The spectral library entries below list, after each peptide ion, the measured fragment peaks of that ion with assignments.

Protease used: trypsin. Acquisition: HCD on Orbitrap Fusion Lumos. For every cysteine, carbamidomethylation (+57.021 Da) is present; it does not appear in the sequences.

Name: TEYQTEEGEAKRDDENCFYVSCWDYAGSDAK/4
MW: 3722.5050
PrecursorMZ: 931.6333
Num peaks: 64
120.081 39 F immonium
129.103 22 y1-H2O
133.043 15 C(cam) immonium
136.076 96 Y immonium
147.113 16 y1
159.092 52 W immonium
173.455 10
203.103 38 a2
218.151 22 y2
231.098 56 b2
248.071 29 int(SC)
277.119 10
292.130 14 int(YQ)
332.126 9
333.178 9 y3
394.162 10 b3
420.210 10 y4
462.146 9 int(CWD)
477.232 57 y5
498.210 12 y9-NH3++
506.724 9 y9++
522.221 12 b4
548.269 58 y6
549.178 10 int(SCWD)
586.738 14 y10++
630.255 11 y11++
654.871 10
711.332 62 y7
725.638 9
735.303 9
742.802 19
743.304 23
745.334 14
780.325 11
793.340 18
824.873 18
825.381 25
826.360 92 y8
924.945 11
925.433 9
929.916 24
933.470 100
933.792 22
986.903 8
987.406 11
1012.438 87 y9
1028.415 23 b17++
1068.435 15
1080.819 17
1101.949 42 b18++
1117.970 11
1121.045 9
1165.479 11
1169.984 9
1172.468 35 y10
1175.474 17
1183.480 50 b19++
1233.013 31 b20++
1259.500 77 y11
1267.528 14 b21-H2O++
1276.527 10 b21++
1311.537 11
1356.545 12 b22++
1358.564 23 y12
Assignment confidence: 99%

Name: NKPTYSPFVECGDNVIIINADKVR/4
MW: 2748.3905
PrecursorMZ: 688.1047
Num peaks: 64
120.081 35 F immonium
129.102 49
133.043 12 C(cam) immonium
136.076 58 Y immonium
143.118 12
147.113 15
159.092 12
173.449 13
175.119 21 y1
185.165 14
193.097 19
199.181 12
201.123 24 int(VE-CO)
209.092 13
215.139 12
217.135 21 int(PF-CO)
226.119 25 b2-NH3
229.119 18 int(VE)
243.146 15 b2
245.130 19 int(PF)
248.140 30
276.135 15
337.170 11 b6-H2O++
385.697 17 b7-H2O++
394.702 21 b7++
402.284 14 y3
449.205 15 int(PTYS)
454.238 17
468.237 11 b8++
519.290 12
521.326 15 y9++
529.618 12 y14+++
546.199 11
604.311 15 b5
606.323 57
627.882 11 y11++
657.231 15
673.333 38 b6-H2O
674.326 17
686.334 27
690.340 11
691.343 67 b6
693.332 11 int(PTYSPF)
702.391 46 y6
713.907 64 y13++
792.401 12
793.396 14
793.922 96 y14++
815.476 56 y7
831.409 11
849.438 40 y15-H2O++
858.444 100 y15++
885.944 12
907.978 47 y16++
908.479 62 y16++ 13C
912.446 13
928.561 75 y8
935.465 93 b8
981.513 16 y17++
1005.460 18
1029.598 12
1034.534 24 b9
1041.645 57 y9
1100.635 18
Assignment confidence: 99%

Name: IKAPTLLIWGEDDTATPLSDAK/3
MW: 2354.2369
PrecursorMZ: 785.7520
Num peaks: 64
120.081 96
129.103 90 y1-H2O
136.076 83
143.118 22
147.113 30 y1
159.092 84 W immonium
173.093 18
173.455 21
175.120 29
183.150 35
185.093 18
185.165 24
199.181 28
200.140 25 y2-H2O
201.088 23
211.145 46
212.104 22
215.140 22
218.151 35 y2
219.114 23
228.135 40
237.124 38
265.119 34
272.174 19
300.120 20
324.229 54
341.220 18
348.157 19
437.314 39
539.763 27
550.398 24
609.301 31
624.410 22 b6
630.347 100 y6
657.359 39
659.674 20
676.351 27
680.338 36
728.397 25
731.394 52 y7
737.493 37 b7
741.390 55
745.852 18
758.442 37
802.431 42 y8
820.884 48
850.577 52 b8
856.413 27
903.475 20 y9
920.415 21
926.431 39
964.506 18
982.973 26
983.471 37
988.505 36
989.004 50
1019.484 67
1035.547 24
1078.517 64
1106.577 20
1132.562 37
1133.553 41
1245.644 23
1319.598 32 y13
Assignment confidence: 99%

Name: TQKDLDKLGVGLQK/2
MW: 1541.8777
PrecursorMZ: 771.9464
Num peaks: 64
101.071 10 Q immonium
112.051 9
119.082 44
129.103 95 y1-H2O
130.087 14 y1-NH3
136.076 24
147.113 28 y1
152.057 8
175.120 9
195.077 31
212.104 11 b2-H2O
226.119 7
230.114 100 b2
239.151 14
240.135 27
244.130 9 int(KD)
257.162 27 y2-H2O
258.146 38 y2-NH3
275.172 35 y2
292.131 8
315.204 7
358.210 10 b3
388.257 11 y3
445.279 50 y4
472.242 12 int(KDLD)
473.238 44 b4
544.347 11 y5
586.322 18 b5
593.347 9 y11++
601.369 52 y6
648.887 14 y12-NH3++
657.395 72 y12++
698.896 14 b13++
699.390 19
700.384 7
701.348 29 b6
707.901 8
712.418 8 y13-H2O++
712.914 15 y13-NH3++
713.416 17 y13-NH3++ 13C
714.452 30 y7
721.424 8 y13++
721.926 9 y13++ 13C
745.424 13
750.436 8
762.942 20 prec-H2O++
763.440 37 prec-NH3++
774.405 22
829.445 9 b7
842.547 42 y8
887.461 8
924.521 9 b8-H2O
942.529 16 b8
957.575 39 y9
999.551 7 b9
1016.505 9
1039.604 9
1058.588 8
1070.658 33 y10
1098.619 15 b10
1167.676 11 y11-H2O
1185.687 55 y11
1268.721 12 b12
1313.781 32 y12
Assignment confidence: 99%